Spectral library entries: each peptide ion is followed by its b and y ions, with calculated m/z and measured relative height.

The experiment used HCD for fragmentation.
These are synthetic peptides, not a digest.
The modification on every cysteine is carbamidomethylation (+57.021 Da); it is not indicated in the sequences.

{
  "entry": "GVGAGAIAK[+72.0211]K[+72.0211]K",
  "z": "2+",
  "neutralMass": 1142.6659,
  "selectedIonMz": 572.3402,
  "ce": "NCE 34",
  "mass_to_charge": [987.583, 930.562, 859.525, 802.503, 731.466, 618.382, 547.345, 499.287, 413.214, 347.229, 285.156, 214.119, 157.097, 147.113],
  "y": [810, 122, 960, 116, 428, 1000, 371, 194, 105, 577, 185, 632, 408, 435],
  "ann": ["y9", "y8", "y7", "y6", "y5", "y4", "y3", "b10++", "b6", "y2", "b4", "b3", "b2", "y1"]
}

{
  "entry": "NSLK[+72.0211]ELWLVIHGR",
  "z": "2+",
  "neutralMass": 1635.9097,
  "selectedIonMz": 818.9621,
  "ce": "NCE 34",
  "mass_to_charge": [1056.572, 943.488, 880.515, 757.409, 694.436, 581.352, 515.282, 482.283, 369.199, 315.166, 232.140, 202.082, 175.119],
  "y": [78, 44, 68, 48, 69, 89, 43, 138, 101, 128, 103, 103, 1000],
  "ann": ["b8", "b7", "y7", "b6", "y6", "y5", "b4", "y4", "y3", "b3", "y2", "b2", "y1"]
}

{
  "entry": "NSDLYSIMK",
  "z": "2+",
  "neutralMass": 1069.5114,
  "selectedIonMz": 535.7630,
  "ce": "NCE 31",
  "mass_to_charge": [956.476, 869.444, 793.373, 754.417, 641.333, 593.257, 478.269, 435.225, 430.193, 391.237, 317.109, 278.153, 202.082, 147.113],
  "y": [323, 541, 61, 967, 1000, 77, 821, 7, 71, 214, 398, 722, 853, 869],
  "ann": ["y8", "y7", "b7", "y6", "y5", "b5", "y4", "y7++", "b4", "y3", "b3", "y2", "b2", "y1"]
}

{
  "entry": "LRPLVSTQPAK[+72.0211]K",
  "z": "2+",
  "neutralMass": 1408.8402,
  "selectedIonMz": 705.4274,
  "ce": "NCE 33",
  "mass_to_charge": [1263.742, 1140.662, 1063.626, 895.536, 831.457, 767.477, 666.430, 579.398, 515.319, 480.329, 347.229, 270.192, 147.113],
  "y": [366, 414, 745, 1000, 122, 218, 141, 181, 883, 123, 814, 253, 466],
  "ann": ["b11", "y10", "b10", "b8", "y7", "b7", "b6", "b5", "y4", "b4", "y2", "b2", "y1"]
}

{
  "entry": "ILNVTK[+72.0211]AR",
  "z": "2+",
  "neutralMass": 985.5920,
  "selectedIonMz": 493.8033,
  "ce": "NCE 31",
  "mass_to_charge": [873.515, 760.431, 646.388, 547.320, 541.334, 446.272, 440.287, 341.218, 323.698, 246.156, 227.175, 175.119],
  "y": [141, 1000, 257, 274, 13, 243, 1, 96, 7, 69, 257, 394],
  "ann": ["y7", "y6", "y5", "y4", "b5", "y3", "b4", "b3", "y5++", "y2", "b2", "y1"]
}

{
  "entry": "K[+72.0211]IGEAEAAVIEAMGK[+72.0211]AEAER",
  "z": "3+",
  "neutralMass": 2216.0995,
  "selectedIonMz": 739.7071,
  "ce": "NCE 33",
  "mass_to_charge": [1276.620, 1254.658, 1183.620, 1163.536, 1054.578, 1034.494, 963.456, 941.494, 842.425, 832.416, 775.394, 771.388, 700.351, 592.314, 575.278, 571.309, 527.793, 504.241, 500.271, 482.232, 471.251, 421.716, 416.712, 388.201, 386.198, 375.199, 371.229, 350.679, 314.207, 304.162, 175.119],
  "y": [154, 36, 21, 374, 40, 445, 458, 447, 430, 1000, 168, 222, 91, 23, 386, 49, 92, 201, 32, 34, 190, 165, 16, 30, 58, 236, 37, 19, 51, 90, 333],
  "ann": ["y11", "b12", "b11", "y10", "b10", "y9", "y8", "b9", "b8", "y7", "y6", "b7", "b6", "b11++", "y5", "b5", "b10++", "y4", "b4", "y8++", "b9++", "b8++", "y7++", "y6++", "b7++", "y3", "b3", "b6++", "b2", "y2", "y1"]
}

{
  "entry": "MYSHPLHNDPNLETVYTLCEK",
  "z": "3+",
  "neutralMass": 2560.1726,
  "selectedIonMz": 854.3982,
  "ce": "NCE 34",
  "mass_to_charge": [1466.720, 1419.647, 1369.667, 1306.563, 1255.624, 1192.520, 1143.520, 1142.540, 1095.468, 1021.996, 1013.497, 980.441, 916.928, 912.450, 874.907, 866.398, 825.372, 813.381, 774.849, 729.339, 710.327, 653.785, 650.318, 616.255, 596.764, 549.270, 548.237, 519.202, 490.724, 436.186, 433.703, 382.143, 295.111, 276.155, 147.113],
  "y": [248, 49, 103, 160, 207, 35, 309, 504, 731, 114, 658, 105, 58, 406, 35, 224, 70, 1000, 162, 186, 250, 707, 513, 33, 124, 357, 680, 255, 51, 722, 92, 91, 130, 161, 284],
  "ann": ["y12", "b12", "y11", "b11", "y10", "b10", "b19++", "y9", "b9", "y17++", "y8", "b8", "y15++", "y7", "b15++", "b7", "b14++", "y6", "b13++", "b6", "b12++", "b11++", "y5", "b5", "b10++", "y4", "b9++", "b4", "b8++", "y3", "b7++", "b3", "b2", "y2", "y1"]
}

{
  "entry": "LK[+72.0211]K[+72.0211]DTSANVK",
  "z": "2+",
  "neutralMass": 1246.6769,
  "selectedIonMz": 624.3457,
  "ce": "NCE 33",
  "mass_to_charge": [1134.600, 1002.510, 934.484, 888.467, 817.430, 734.368, 730.398, 619.341, 567.804, 518.293, 514.324, 467.746, 431.261, 360.224, 314.207, 310.174, 246.181, 147.113],
  "y": [84, 18, 1000, 22, 18, 468, 15, 193, 281, 87, 83, 39, 44, 86, 373, 30, 115, 252],
  "ann": ["y9", "b8", "y8", "b7", "b6", "y7", "b5", "y6", "y9++", "y5", "b3", "y8++", "y4", "y3", "b2", "y6++", "y2", "y1"]
}

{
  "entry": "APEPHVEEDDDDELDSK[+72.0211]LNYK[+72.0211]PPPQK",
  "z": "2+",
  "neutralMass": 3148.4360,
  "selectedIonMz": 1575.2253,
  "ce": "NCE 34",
  "mass_to_charge": [1426.659, 1349.513, 1234.486, 1119.459, 1043.552, 889.405, 766.446, 760.362, 631.320, 566.330, 532.251, 469.277, 372.224],
  "y": [51, 40, 27, 46, 40, 40, 57, 30, 54, 1000, 37, 575, 251],
  "ann": ["y23++", "b12", "b11", "b10", "y8", "b8", "y6", "b7", "b6", "y5", "b5", "y4", "y3"]
}

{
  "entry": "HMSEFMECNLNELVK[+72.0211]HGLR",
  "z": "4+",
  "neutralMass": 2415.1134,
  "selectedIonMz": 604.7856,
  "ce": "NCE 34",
  "mass_to_charge": [1250.722, 1137.637, 1023.595, 894.552, 892.333, 781.468, 763.290, 682.886, 682.399, 632.250, 625.864, 569.322, 512.301, 485.181, 482.283, 447.780, 391.238, 356.139, 345.224, 341.703, 288.203, 269.107, 261.161, 228.138, 175.119],
  "y": [77, 386, 227, 364, 203, 485, 384, 110, 663, 1000, 150, 204, 53, 428, 523, 79, 50, 61, 344, 80, 86, 396, 28, 112, 350],
  "ann": ["y10", "y9", "y8", "y7", "b7", "y6", "b6", "y11++", "y5", "b5", "y10++", "y9++", "y8++", "b4", "y4", "y7++", "y6++", "b3", "y3", "y5++", "y2", "b2", "y6+++", "y5+++", "y1"]
}

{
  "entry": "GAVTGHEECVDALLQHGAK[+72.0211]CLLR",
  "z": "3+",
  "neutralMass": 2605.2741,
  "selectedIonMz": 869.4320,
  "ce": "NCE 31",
  "mass_to_charge": [1774.818, 1275.134, 1267.694, 1139.557, 1042.517, 1026.551, 923.431, 889.492, 783.925, 781.348, 761.434, 726.843, 577.809, 523.262, 401.287, 386.203, 288.203, 228.134, 175.119, 129.066],
  "y": [20, 14, 8, 27, 18, 67, 11, 61, 56, 50, 72, 87, 15, 69, 24, 307, 236, 101, 1000, 49],
  "ann": ["b17", "y22++", "y10", "y19++", "y17++", "y8", "b18++", "y7", "y13++", "b8", "y5", "b14++", "y9++", "b6", "y3", "b5", "y2", "b3", "y1", "b2"]
}

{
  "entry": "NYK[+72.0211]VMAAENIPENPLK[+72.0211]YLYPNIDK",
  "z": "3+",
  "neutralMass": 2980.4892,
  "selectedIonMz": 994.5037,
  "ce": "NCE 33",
  "mass_to_charge": [1775.921, 1678.869, 1549.826, 1435.783, 1338.730, 1303.635, 1225.646, 1206.582, 1093.498, 1025.530, 979.455, 888.464, 862.467, 850.413, 779.376, 775.417, 749.383, 718.395, 708.339, 586.320, 577.298, 489.267, 478.230, 390.191, 375.224, 278.114, 262.140, 147.113],
  "y": [157, 14, 48, 204, 31, 17, 195, 229, 84, 398, 103, 96, 169, 110, 154, 25, 426, 80, 95, 1000, 246, 65, 590, 16, 84, 36, 155, 75],
  "ann": ["y14", "y13", "y12", "y11", "y10", "b11", "y9", "b10", "b9", "y8", "b8", "y14++", "y7", "b7", "b6", "y12++", "y6", "y11++", "b5", "y5", "b4", "y4", "b3", "b6++", "y3", "b2", "y2", "y1"]
}

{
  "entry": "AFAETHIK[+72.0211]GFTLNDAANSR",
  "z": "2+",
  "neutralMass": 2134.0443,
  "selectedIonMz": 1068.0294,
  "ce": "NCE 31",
  "mass_to_charge": [1617.791, 1478.760, 1365.676, 1275.637, 1174.589, 1165.560, 1108.538, 1032.511, 1027.521, 970.499, 961.470, 958.977, 860.422, 809.399, 770.383, 751.886, 747.338, 657.299, 583.283, 518.268, 514.264, 447.231, 419.193, 376.194, 290.150, 262.151, 219.113, 175.119],
  "y": [500, 44, 745, 89, 38, 607, 128, 173, 243, 682, 337, 147, 478, 579, 1000, 51, 92, 612, 60, 986, 39, 227, 78, 149, 62, 172, 185, 413],
  "ann": ["b14", "y13", "y12", "b11", "b10", "y11", "y10", "y18++", "b9", "b8", "y9", "y17++", "y8", "b14++", "b7", "b13++", "y7", "b6", "y11++", "y5", "b9++", "y4", "b4", "y3", "b3", "y2", "b2", "y1"]
}